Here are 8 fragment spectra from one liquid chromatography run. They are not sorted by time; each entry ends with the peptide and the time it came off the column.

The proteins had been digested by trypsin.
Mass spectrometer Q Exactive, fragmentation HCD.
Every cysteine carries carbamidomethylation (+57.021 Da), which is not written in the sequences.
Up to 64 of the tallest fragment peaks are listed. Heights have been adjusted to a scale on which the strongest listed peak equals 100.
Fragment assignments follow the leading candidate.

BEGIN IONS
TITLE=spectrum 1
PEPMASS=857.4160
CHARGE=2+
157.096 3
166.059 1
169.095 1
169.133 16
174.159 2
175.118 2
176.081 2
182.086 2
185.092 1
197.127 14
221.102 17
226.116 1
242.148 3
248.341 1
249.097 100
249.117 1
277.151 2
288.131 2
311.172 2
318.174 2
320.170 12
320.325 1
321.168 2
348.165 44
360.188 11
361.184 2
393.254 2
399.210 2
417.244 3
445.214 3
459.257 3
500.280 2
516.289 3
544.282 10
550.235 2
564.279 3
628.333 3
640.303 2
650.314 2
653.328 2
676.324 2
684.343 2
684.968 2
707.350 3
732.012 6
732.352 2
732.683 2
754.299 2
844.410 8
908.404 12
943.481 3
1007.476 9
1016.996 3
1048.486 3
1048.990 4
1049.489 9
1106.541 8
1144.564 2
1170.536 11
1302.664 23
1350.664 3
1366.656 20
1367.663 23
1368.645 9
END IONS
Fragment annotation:
318.174  y3
417.244  y4
564.279  y5
908.404  y8
1007.476  y9
1170.536  y10
1366.656  y12
249.097  b2
348.165  b3
445.214  b4
544.282  b5
707.350  b6
500.280  y5-64
628.333  y6-64
844.410  y8-64
943.481  y9-64
1106.541  y10-64
1302.664  y12-64
221.102  a2
320.170  a3
516.289  a5
157.096  VG internal
169.133  VP-28 internal
197.127  VP internal
360.188  PVY internal
459.257  VPVY internal
1367.663  y12 M+1
Match: [Gln->pyro-Glu]-QHVPVYVSEQM[Oxidation]VGNK - confident
tR = 67.9 min

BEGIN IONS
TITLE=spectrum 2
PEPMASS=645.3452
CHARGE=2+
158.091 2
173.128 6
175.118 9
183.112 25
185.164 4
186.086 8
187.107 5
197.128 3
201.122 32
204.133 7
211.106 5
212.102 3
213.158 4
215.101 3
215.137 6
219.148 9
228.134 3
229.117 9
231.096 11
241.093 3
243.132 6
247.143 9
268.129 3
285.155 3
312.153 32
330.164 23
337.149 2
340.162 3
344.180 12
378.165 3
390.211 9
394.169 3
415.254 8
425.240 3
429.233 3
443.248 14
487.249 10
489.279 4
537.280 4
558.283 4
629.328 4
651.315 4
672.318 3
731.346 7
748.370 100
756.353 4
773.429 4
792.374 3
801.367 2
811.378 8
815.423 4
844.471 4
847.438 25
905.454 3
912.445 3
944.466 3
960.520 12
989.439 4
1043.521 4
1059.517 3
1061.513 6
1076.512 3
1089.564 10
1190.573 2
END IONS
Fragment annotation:
175.118  y1
537.280  y5
651.315  y6
748.370  y7
847.438  y8
960.520  y9
1089.564  y10
201.122  b2
330.164  b3
443.248  b4
158.091  y1-17
731.346  y7-17
183.112  b2-18
312.153  b3-18
425.240  b4-18
173.128  a2
415.254  a4
185.164  LV-28 internal
197.128  VP internal
212.102  PN internal
213.158  LV internal
215.137  EL-28 internal
231.096  TE internal
243.132  EL internal
340.162  PNGA internal
344.180  TEL internal
Match: VTELVPNGAAYR - confident
tR = 61.6 min

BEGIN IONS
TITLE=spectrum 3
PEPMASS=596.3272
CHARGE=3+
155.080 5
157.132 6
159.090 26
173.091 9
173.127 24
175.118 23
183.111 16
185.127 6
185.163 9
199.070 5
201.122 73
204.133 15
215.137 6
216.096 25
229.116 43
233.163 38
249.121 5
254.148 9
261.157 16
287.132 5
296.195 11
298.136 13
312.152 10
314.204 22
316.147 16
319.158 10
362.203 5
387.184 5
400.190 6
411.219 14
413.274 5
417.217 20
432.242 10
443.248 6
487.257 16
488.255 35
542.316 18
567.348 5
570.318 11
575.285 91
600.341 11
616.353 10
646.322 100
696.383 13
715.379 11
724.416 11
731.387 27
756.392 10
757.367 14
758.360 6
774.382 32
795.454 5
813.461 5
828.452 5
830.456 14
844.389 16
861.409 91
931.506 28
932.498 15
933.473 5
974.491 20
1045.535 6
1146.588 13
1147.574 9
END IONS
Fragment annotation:
175.118  y1
417.217  y3
488.255  y4
575.285  y5
646.322  y6
774.382  y7
861.409  y8
974.491  y9
1045.535  y10
1146.588  y11
229.116  b2
316.147  b3
542.316  b5
813.461  b8
400.190  y3-17
844.389  y8-17
298.136  b3-18
411.219  b4-18
724.416  b7-18
795.454  b8-18
201.122  a2
155.080  TA-18 internal
157.132  AI-28 internal
173.091  TA internal
185.127  AI internal
216.096  SQ internal
287.132  SQA internal
296.195  SLL-18 internal
314.204  SLL internal
413.274  SLLV internal
443.248  ESLL internal
Match: VESLLVTAISQASANQR - confident
tR = 115.4 min

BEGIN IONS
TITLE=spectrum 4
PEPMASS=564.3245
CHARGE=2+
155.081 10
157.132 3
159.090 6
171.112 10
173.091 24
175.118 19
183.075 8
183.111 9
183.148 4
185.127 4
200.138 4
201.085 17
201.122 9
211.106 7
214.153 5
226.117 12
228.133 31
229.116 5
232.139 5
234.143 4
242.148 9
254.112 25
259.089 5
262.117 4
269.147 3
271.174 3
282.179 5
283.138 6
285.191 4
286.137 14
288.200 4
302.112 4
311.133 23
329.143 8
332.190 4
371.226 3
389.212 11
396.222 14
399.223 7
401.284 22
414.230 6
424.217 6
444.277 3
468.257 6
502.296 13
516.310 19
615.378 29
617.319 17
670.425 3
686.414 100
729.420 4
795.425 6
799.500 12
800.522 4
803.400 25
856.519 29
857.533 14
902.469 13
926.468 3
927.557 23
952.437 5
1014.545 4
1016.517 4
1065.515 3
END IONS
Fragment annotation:
175.118  y1
288.200  y2
401.284  y3
516.310  y4
615.378  y5
686.414  y6
799.500  y7
856.519  y8
927.557  y9
201.085  b2
329.143  b4
271.174  y2-17
183.075  b2-18
254.112  b3-18
311.133  b4-18
424.217  b5-18
173.091  a2
157.132  IA-28 internal
171.112  GI internal
185.127  IA internal
201.122  DL-28 internal
229.116  DL internal
242.148  AGI internal
286.137  AVD internal
399.223  IAVD internal
Match: EAAGIAVDLIR - confident
tR = 94.2 min

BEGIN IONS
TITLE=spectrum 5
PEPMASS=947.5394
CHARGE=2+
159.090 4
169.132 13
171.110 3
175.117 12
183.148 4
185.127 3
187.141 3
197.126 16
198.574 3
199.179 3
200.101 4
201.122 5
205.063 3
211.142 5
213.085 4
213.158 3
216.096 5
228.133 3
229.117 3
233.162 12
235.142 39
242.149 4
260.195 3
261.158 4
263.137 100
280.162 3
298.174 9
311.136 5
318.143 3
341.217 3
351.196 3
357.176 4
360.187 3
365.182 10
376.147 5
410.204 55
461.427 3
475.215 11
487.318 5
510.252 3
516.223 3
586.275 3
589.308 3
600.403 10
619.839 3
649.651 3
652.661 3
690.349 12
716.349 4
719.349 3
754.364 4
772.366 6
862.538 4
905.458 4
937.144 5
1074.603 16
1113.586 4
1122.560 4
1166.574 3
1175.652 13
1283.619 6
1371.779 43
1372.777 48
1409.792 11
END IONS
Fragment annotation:
260.195  y2
487.318  y4
600.403  y5
862.538  y7
1074.603  y9
1175.652  y10
1371.779  y12
263.137  b2
410.204  b3
235.142  a2
169.132  PV-28 internal
183.148  LP-28 internal
197.126  PV internal
201.122  VT internal
211.142  LP internal
213.085  PD internal
213.158  VI internal
228.133  QV internal
233.162  FL-28 internal
242.149  IQ internal
261.158  FL internal
280.162  PVT-18 internal
298.174  PVT internal
311.136  YF internal
341.217  VIQ internal
376.147  PDY internal
475.215  PDYV internal
510.252  PVTPD internal
1372.777  y12 M+1
Match: VYFLPVTPDYVIQVLK - confident
tR = 148.5 min

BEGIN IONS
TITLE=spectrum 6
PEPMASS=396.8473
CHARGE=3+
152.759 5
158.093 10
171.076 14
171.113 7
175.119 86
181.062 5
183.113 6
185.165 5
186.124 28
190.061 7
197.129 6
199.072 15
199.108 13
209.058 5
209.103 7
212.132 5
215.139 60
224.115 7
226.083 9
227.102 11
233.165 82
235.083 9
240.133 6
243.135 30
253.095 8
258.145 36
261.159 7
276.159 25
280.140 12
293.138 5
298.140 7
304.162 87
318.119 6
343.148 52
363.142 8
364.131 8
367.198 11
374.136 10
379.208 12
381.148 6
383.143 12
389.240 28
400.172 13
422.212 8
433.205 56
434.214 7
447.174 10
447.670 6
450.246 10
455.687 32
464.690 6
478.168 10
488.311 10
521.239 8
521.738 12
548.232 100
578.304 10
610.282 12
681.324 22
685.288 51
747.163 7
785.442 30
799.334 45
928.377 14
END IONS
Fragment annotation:
175.119  y1
304.162  y2
433.205  y3
548.232  y4
685.288  y5
343.148  y5^2+
799.334  y6
400.172  y6^2+
928.377  y7
464.690  y7^2+
521.239  y8^2+
261.159  b2
158.093  y1-17
455.687  y7-18^2+
233.165  a2
215.139  IE-28 internal
243.135  IE internal
253.095  HD internal
Match: FIENHDEER - confident
tR = 25.6 min

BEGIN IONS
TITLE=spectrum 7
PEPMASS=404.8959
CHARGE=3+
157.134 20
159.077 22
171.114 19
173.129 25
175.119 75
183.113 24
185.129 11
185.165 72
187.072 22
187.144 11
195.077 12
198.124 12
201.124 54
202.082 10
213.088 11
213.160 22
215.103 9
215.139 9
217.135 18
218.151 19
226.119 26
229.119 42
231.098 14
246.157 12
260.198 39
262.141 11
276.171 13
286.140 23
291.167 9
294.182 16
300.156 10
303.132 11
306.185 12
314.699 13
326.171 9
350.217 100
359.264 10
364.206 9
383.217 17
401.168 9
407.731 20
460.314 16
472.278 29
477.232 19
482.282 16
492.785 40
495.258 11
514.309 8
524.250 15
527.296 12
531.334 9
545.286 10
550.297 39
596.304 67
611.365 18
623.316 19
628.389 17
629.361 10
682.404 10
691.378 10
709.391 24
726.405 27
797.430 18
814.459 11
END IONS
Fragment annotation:
175.119  y1
531.334  y4
628.389  y5
314.699  y5^2+
350.217  y6^2+
814.459  y7
407.731  y7^2+
492.785  y9^2+
550.297  y10^2+
229.119  b2
300.156  b3
514.309  y4-17
611.365  y5-17
306.185  y5-17^2+
682.404  y6-17
797.430  y7-17
201.124  a2
286.140  DAV internal
401.168  DAVD internal
Match: IDAVDAPTVRR - confident
tR = 41.1 min

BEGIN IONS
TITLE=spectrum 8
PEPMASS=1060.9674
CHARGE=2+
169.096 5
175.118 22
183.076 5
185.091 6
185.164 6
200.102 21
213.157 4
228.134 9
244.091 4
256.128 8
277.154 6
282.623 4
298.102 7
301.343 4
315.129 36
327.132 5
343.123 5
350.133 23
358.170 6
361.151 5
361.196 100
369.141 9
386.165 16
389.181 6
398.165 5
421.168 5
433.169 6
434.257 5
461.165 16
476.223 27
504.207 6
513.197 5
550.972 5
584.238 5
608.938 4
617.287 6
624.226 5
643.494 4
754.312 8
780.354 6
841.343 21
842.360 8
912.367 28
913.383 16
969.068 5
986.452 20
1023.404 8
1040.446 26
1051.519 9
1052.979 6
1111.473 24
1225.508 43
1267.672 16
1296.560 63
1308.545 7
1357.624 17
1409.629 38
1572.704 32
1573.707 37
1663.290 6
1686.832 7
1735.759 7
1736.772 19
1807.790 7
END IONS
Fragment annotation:
175.118  y1
361.196  y2
476.223  y3
754.312  y5
841.343  y6
1040.446  y8
1111.473  y9
1225.508  y10
1296.560  y11
1409.629  y12
1572.704  y13
1735.759  y14
200.102  b2
315.129  b3
386.165  b4
1023.404  y8-17
183.076  b2-17
298.102  b3-17
369.141  b4-17
358.170  a4
244.091  QD internal
277.154  YL internal
327.132  YY internal
350.133  DAY internal
513.197  DAYY internal
1573.707  y13 M+1
Match: AQDAYYLANAQASYDDWR - confident
tR = 103.2 min